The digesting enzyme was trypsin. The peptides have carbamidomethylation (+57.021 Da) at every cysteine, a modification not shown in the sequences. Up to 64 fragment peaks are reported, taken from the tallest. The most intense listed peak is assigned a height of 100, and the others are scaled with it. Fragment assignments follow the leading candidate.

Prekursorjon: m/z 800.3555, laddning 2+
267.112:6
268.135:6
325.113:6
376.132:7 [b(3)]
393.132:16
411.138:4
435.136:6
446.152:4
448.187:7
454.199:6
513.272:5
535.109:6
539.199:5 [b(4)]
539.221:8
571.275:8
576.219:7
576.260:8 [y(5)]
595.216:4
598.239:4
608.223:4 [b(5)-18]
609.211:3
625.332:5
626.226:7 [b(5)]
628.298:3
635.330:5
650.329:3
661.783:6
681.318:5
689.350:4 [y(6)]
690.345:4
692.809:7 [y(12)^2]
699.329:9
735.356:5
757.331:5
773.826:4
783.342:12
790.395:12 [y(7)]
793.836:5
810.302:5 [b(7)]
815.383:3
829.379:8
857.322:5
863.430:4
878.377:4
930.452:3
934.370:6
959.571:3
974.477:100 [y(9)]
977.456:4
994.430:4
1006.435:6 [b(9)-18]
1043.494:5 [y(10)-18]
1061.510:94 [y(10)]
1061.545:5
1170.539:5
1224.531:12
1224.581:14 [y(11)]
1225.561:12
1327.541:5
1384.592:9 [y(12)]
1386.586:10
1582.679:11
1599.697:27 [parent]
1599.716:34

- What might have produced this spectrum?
  SQCYSPSTLNADEK
Confidence: 0.99
Lower-ranked matches: none

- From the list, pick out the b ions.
  b3, b4, b5 and b7.

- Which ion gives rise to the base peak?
  The peak at m/z 974.477 belongs to y(9), i.e. the last 9 residues (PSTLNADEK), charge 1+.

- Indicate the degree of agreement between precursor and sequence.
  Taking 800.3514 as the calculated m/z, the error equals +5.1 ppm.